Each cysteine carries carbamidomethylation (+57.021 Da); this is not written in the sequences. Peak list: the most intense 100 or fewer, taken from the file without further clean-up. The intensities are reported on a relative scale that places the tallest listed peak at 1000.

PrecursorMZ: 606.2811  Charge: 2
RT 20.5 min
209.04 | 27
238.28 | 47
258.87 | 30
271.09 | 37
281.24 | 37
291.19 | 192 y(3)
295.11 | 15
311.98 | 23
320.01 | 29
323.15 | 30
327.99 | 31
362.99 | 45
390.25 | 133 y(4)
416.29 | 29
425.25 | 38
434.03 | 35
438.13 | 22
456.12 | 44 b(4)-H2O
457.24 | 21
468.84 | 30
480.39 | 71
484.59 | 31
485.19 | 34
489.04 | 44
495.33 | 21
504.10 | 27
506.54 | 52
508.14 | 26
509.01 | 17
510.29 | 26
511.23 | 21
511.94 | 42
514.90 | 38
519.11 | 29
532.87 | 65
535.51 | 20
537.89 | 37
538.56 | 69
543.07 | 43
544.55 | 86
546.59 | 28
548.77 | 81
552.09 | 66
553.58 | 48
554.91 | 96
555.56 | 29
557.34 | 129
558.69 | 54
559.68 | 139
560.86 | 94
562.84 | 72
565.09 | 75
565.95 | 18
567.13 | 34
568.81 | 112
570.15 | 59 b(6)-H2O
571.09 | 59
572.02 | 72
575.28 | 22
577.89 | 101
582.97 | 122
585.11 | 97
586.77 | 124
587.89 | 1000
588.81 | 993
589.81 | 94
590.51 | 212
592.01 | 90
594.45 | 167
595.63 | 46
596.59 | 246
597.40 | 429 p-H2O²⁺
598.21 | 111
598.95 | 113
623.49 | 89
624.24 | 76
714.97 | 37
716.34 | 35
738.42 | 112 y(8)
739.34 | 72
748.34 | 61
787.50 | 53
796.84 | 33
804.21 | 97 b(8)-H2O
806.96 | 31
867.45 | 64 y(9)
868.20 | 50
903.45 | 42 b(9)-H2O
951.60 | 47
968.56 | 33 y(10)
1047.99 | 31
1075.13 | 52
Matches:
1. ENTEGGYAVGSK (prob. 98%)
Elemental formula: C50H78N14O21 | Precursor neutral mass: 1210.548 Da | Order not shown by the fragments: E1-N2, G5-A8, G10-K12

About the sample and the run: This sample is of Eubacterium limosum origin. The sample: strain: ATCC 8486; genome: CP019962.1; material: cells; treatment: gamma-butyrobetaine as growth substrate; dose: 50 mM; medium: defined anaerobic low salt medium. The protein sample was treated with trypsin for digestion. The peptides were measured on Orbitrap Fusion. Fragment m/z values are accurate only to about 0.5.